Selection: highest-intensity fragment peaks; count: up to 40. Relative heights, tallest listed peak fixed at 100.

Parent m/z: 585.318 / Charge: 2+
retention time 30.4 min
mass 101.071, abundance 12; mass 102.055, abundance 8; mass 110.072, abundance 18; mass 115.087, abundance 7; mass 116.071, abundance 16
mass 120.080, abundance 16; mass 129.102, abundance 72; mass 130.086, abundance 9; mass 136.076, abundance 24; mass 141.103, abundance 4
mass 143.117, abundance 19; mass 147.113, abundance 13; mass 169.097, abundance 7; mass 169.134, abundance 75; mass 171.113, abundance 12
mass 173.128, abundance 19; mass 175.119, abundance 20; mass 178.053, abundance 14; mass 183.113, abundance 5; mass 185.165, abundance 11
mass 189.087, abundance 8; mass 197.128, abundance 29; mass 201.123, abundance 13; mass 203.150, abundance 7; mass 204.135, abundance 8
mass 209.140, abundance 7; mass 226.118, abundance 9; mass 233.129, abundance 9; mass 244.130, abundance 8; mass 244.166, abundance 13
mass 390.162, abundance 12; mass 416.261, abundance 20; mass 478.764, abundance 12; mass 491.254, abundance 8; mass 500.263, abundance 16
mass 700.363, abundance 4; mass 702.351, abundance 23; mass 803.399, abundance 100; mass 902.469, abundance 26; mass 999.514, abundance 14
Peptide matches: {"VAPVTGNDAGIR": 0.99}
Modifications: none
Chemical formula: C49H84N16O17
Calculated mass: 1168.6200 Da
Explained intensity: 35%
Bond coverage: 6 of 11
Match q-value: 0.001
Species: Sus scrofa
Observed mass: 1168.621 Da
Termini: one end was not made by the enzyme
Order not fixed by the main ion series: V1-A2, G6-D8, A9-I11
Marked peaks: 175.119 [y1]; 416.261 [y4]; 702.351 [y7]; 803.399 [y8]; 902.469 [y9]; 999.514 [y10]; 500.263 [y10^2+]; 171.113 [b2]; 491.254 [y10-H2O^2+]; 143.117 [a2]

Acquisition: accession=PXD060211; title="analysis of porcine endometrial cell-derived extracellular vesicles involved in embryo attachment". Sample organism: Sus scrofa domesticus. Recorded for this sample: strain: primary endometrial cells; material: extracellular vesicles from cell culture medium; medium: DMEM without fetal bovine serum. The proteins had been digested by trypsin. Source instrument: Q Exactive.